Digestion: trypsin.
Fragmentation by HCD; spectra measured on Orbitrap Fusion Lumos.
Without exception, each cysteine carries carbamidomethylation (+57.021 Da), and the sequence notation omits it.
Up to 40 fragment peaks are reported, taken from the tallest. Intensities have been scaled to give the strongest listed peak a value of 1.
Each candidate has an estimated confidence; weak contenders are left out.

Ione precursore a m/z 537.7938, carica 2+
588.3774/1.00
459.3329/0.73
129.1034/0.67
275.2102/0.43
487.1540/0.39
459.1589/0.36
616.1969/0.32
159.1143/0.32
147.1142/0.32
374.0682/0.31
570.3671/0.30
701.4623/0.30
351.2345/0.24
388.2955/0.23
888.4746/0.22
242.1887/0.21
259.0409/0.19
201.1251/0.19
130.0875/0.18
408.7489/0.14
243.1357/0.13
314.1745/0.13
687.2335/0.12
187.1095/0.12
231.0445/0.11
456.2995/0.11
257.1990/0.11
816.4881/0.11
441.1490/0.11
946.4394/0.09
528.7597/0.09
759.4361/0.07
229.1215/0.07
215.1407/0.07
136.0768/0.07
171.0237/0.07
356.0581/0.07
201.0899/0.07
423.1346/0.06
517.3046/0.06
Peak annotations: 147.1142 y1, 517.3046 y5, 759.4361 y7, 888.4746 y8, 187.1095 b2, 129.1034 y1-H2O, 130.0875 y1-NH3, 242.1887 y2-H2O, 159.1143 a2
Interpretation: SVEELN(deam)AAIK
Conf.: 0.70
Other possibilities: none of these (prob. 0.30)